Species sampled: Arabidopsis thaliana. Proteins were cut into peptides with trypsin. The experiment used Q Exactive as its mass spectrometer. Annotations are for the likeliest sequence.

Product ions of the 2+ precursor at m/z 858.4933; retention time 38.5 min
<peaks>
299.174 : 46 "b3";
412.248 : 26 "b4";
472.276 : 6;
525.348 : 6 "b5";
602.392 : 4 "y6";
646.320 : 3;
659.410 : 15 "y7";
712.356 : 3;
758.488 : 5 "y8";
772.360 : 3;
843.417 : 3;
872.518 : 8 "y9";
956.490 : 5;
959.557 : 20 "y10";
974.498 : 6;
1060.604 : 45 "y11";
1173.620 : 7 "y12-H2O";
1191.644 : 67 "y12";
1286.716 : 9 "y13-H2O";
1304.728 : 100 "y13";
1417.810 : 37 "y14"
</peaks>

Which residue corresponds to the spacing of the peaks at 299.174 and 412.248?
A residue mass of 113.084, that of leucine or isoleucine (L/I), matches the observed gap of 113.074.

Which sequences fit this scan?
NALIIMTSNVGSLAIAK
Match probability: 0.99

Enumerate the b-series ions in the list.
b3, b4 and b5.

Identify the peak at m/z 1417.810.
For m/z 1417.810, the assignment is y14: the last 14 residues (IIMTSNVGSLAIAK), charge 1+.